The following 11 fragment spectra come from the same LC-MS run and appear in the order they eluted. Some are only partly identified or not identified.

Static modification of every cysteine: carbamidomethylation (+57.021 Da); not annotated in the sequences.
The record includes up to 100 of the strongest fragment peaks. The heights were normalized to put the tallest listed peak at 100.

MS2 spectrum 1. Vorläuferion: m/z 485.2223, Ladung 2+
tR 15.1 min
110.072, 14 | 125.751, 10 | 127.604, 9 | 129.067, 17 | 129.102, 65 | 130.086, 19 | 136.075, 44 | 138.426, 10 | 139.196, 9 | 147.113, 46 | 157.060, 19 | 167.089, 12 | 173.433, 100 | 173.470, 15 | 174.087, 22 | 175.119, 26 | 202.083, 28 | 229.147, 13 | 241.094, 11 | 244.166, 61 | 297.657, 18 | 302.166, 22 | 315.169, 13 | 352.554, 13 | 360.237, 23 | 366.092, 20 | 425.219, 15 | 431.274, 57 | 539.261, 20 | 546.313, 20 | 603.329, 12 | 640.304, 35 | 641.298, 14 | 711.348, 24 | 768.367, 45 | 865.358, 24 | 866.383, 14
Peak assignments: 175.119 is y1 +R, 425.219 is y3 +SY, 539.261 is y4 +N, 640.304 is y5 +T, 711.348 is y6 +A, 768.367 is y7 +G, 202.083 is b2 +NS, 241.094 is b3-H2O, 174.087 is a2, 136.075 is Imm-Y
Assignment: NSGATNSYR
Confidence in the match: near certain
Alternatives: none close

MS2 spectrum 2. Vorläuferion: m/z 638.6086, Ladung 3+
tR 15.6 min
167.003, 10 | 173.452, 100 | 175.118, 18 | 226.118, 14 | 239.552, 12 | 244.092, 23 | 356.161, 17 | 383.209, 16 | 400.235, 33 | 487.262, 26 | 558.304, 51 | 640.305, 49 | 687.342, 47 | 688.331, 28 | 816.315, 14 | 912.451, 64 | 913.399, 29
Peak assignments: nothing assigned
Assignment: none found

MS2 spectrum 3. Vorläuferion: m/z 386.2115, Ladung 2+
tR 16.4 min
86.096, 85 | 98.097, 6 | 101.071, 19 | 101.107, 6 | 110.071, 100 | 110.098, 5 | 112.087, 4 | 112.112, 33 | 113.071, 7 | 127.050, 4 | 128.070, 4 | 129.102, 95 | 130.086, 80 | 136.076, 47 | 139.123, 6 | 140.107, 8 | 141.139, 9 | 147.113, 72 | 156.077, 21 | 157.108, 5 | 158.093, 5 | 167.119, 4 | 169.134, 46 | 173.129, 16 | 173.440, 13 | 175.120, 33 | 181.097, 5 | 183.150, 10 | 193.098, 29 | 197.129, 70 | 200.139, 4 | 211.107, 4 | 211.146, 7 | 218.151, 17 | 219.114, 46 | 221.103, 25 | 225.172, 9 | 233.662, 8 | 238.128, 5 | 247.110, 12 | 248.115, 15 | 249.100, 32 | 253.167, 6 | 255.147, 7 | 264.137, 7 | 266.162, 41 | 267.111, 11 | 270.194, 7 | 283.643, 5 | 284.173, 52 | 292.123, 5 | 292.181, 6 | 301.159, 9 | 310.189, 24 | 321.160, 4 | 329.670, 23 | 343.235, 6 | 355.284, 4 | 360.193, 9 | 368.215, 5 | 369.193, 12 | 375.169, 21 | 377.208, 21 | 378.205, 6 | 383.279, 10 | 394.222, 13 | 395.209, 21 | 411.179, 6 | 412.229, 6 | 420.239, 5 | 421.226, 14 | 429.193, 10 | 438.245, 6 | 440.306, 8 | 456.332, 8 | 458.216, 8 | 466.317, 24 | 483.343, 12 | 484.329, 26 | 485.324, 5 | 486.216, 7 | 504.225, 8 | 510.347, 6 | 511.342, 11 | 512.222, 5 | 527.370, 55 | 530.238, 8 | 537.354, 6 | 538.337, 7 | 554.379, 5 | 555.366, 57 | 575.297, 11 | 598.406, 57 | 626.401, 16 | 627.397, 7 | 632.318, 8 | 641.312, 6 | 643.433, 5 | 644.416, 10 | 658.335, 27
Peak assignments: nothing assigned
Assignment: no confident match

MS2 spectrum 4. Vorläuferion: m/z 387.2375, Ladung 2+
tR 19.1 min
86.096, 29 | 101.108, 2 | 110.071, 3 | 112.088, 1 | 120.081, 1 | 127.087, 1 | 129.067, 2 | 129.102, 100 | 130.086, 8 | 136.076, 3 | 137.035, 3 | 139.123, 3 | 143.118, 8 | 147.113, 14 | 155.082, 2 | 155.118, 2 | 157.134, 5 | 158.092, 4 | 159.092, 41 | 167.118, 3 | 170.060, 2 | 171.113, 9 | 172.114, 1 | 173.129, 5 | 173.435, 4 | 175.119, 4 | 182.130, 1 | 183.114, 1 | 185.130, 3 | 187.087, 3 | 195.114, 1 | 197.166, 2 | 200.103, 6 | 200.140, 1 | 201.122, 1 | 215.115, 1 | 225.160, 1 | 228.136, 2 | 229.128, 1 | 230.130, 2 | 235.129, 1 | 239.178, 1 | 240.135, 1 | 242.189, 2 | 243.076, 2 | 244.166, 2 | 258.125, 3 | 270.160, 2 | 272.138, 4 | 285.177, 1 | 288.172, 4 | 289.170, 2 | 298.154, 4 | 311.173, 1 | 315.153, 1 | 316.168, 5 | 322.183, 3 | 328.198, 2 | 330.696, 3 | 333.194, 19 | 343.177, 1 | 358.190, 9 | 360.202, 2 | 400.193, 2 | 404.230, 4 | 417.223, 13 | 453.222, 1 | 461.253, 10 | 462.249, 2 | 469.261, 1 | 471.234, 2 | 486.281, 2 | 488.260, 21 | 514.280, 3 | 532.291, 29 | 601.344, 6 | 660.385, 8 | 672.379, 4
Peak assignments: 147.113 is y1 +K, 333.194 is y2 +W, 404.230 is y3 +A, 461.253 is y4 +G, 532.291 is y5 +A, 660.385 is y6 +K, 330.696 is y6++, 242.189 is b2 +LK, 129.102 is y1-H2O, 130.086 is y1-NH3, 316.168 is y2-NH3, 322.183 is y6-NH3++, 225.160 is b2-NH3, 200.103 is internal AGA, 328.198 is internal KAGA, 86.096 is Imm-L/I, 101.108 is Imm-K, 159.092 is Imm-W
Assignment: LKAGAWK
Confidence in the match: very likely
Alternatives: none close

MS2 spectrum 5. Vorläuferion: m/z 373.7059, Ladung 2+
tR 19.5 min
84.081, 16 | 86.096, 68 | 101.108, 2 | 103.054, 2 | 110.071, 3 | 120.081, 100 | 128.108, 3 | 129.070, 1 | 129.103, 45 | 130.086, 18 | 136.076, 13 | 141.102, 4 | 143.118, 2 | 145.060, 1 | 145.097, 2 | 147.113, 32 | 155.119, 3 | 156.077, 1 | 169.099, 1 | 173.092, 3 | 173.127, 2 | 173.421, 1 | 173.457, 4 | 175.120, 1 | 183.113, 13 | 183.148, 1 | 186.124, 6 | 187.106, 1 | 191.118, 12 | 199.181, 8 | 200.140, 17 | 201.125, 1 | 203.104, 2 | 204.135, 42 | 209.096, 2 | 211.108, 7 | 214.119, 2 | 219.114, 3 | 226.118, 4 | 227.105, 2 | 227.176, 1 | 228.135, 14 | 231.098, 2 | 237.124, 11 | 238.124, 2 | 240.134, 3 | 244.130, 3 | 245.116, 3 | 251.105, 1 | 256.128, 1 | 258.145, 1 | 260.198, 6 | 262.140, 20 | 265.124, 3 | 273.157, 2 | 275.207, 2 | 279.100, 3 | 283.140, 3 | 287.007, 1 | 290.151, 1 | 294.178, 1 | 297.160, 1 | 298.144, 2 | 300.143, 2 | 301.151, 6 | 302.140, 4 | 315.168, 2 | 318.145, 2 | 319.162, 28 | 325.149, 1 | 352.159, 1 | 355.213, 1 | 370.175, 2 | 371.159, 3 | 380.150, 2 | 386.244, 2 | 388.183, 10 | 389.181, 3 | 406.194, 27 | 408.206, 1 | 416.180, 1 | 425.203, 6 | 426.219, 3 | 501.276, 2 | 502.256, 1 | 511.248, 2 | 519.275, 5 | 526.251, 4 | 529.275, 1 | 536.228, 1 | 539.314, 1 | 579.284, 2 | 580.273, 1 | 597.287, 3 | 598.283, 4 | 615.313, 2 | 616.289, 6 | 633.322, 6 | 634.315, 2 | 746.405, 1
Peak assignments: 147.113 is y1 +K, 262.140 is y2 +D, 319.162 is y3 +G, 406.194 is y4 +S, 519.275 is y5 +L, 633.322 is y6 +N, 228.135 is b2 +IN, 129.103 is y1-H2O, 130.086 is y1-NH3, 244.130 is y2-H2O, 245.116 is y2-NH3, 301.151 is y3-H2O, 388.183 is y4-H2O, 502.256 is y5-NH3, 615.313 is y6-H2O, 616.289 is y6-NH3, 211.108 is b2-NH3, 200.140 is a2, 746.405 is p, 240.134 is internal LSG-H2O, 258.145 is internal LSG, 315.168 is internal NLS, 84.081 is Imm-K-NH3, 86.096 is Imm-L/I, 101.108 is Imm-K
Assignment: INLSGDK
Confidence in the match: very likely
Alternatives: none close

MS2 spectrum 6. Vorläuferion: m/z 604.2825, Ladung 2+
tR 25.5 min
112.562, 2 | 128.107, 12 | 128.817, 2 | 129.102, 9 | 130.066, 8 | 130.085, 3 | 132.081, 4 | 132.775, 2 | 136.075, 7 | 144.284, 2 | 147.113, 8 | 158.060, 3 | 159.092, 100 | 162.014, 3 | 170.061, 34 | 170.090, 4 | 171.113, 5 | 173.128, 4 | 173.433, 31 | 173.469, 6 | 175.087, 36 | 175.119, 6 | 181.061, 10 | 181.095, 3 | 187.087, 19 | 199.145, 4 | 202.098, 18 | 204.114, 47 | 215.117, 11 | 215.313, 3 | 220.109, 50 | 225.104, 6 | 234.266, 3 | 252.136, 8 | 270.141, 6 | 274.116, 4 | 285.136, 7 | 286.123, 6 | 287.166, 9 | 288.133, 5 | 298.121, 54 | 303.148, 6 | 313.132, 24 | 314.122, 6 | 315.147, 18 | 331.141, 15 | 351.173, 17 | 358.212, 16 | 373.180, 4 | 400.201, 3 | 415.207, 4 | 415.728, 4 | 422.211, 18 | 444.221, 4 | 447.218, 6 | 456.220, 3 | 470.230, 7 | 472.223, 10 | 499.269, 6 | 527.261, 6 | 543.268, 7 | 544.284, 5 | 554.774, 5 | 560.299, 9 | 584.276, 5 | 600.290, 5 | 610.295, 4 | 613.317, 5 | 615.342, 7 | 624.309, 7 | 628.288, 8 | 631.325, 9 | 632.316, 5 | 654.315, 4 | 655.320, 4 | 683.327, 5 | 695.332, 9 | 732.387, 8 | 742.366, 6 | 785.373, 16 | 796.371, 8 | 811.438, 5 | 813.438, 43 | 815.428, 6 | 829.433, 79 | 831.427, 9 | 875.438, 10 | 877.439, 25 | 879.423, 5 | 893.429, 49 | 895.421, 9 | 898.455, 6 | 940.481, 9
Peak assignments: nothing assigned
Assignment: no peptide assigned

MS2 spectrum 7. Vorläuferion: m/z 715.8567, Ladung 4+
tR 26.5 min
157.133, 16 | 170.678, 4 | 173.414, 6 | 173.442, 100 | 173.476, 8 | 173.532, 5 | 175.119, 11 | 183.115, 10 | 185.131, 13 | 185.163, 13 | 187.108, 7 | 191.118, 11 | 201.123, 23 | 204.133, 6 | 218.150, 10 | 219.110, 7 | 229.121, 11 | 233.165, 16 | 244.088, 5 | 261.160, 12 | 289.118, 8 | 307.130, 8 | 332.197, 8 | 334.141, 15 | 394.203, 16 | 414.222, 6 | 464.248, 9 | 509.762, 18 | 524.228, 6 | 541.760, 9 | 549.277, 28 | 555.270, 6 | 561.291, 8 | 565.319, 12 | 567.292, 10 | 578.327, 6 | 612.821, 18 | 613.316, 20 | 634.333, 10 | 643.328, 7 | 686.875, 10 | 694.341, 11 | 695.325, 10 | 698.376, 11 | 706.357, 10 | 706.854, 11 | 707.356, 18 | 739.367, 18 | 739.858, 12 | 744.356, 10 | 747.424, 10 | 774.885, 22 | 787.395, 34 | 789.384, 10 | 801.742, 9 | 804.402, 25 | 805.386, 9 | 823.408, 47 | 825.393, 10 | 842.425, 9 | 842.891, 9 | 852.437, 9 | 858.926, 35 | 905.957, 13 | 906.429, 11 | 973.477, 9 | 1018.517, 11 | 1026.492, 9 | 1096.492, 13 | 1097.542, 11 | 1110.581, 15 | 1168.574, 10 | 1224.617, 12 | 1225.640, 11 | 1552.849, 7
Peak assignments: nothing assigned
Assignment: not identified

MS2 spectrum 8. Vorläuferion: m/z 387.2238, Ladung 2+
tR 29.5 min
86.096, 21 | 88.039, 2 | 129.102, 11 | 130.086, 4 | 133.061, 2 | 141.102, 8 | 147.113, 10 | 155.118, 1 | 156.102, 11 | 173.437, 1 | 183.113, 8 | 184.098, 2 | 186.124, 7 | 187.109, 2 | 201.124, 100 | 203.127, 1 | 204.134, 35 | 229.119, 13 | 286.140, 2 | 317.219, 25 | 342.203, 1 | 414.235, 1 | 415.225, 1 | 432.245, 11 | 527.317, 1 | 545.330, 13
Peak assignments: 147.113 is y1 +K, 204.134 is y2 +G, 317.219 is y3 +L, 432.245 is y4 +D, 545.330 is y5 +L, 229.119 is b2 +DI, 342.203 is b3 +L, 129.102 is y1-H2O, 130.086 is y1-NH3, 186.124 is y2-H2O, 187.109 is y2-NH3, 414.235 is y4-H2O, 527.317 is y5-H2O, 88.039 is a1, 201.124 is a2, 286.140 is internal DLG, 86.096 is Imm-L/I
Assignment: DILDLGK
Confidence in the match: very likely
Alternatives: none close

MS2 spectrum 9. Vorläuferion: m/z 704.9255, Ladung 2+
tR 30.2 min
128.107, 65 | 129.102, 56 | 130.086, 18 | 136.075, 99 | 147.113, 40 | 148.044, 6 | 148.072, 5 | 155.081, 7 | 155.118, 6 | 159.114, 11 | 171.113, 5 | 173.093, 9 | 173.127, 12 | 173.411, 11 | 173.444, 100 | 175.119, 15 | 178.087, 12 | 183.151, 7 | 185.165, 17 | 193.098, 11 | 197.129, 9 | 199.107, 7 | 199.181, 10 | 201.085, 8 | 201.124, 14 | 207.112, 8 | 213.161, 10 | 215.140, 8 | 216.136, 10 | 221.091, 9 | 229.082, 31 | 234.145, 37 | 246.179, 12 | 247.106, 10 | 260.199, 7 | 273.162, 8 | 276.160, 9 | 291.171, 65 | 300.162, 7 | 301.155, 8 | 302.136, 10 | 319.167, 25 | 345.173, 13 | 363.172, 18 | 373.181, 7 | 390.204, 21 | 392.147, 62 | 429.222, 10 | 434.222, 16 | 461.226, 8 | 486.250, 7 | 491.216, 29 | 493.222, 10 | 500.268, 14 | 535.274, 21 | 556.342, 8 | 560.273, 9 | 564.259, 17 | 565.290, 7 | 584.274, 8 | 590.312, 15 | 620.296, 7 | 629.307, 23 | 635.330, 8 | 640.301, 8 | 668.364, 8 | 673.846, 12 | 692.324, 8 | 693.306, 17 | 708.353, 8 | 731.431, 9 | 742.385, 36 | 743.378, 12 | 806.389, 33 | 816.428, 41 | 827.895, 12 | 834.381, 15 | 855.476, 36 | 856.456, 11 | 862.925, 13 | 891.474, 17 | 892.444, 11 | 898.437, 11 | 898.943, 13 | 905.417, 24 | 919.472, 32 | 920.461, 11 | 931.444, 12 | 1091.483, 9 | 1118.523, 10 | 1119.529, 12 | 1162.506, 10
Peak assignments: nothing assigned
Assignment: none found

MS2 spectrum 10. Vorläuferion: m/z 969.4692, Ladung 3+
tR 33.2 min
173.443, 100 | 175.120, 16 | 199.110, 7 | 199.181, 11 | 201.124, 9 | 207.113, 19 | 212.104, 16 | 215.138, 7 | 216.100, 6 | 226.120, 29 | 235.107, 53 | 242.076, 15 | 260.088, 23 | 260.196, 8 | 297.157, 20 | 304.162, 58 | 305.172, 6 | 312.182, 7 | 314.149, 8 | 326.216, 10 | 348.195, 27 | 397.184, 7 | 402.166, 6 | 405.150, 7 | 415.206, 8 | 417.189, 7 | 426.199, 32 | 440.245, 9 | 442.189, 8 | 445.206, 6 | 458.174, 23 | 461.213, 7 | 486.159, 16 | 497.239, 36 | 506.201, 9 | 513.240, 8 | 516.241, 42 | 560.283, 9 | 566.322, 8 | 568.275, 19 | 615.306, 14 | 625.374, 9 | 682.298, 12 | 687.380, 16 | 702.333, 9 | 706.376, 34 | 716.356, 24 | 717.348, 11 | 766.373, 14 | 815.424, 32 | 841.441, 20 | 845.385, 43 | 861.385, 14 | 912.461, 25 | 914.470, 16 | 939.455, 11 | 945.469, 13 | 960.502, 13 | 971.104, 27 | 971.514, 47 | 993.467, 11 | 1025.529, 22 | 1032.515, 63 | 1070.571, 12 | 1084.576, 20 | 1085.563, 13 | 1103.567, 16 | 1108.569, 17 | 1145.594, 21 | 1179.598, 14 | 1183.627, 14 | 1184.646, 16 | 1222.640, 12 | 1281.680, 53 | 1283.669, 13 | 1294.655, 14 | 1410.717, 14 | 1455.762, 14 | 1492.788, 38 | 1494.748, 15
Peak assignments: nothing assigned
Assignment: no confident match

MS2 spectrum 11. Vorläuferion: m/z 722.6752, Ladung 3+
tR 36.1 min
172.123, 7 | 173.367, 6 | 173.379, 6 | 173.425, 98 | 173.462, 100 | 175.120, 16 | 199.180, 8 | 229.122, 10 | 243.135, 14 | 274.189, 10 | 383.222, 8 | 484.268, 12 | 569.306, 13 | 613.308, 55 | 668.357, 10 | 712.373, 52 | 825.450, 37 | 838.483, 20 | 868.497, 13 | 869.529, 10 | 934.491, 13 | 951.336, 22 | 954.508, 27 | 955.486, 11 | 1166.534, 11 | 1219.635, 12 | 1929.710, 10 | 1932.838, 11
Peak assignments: nothing assigned
Assignment: no peptide assigned

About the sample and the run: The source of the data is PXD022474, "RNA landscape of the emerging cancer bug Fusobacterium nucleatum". The material is from Fusobacterium nucleatum subsp. nucleatum ATCC 23726. Recorded for this sample: strain: ATCC 23726. Proteins were cut into peptides with trypsin. Spectra were acquired by HCD fragmentation; the instrument was Orbitrap Fusion.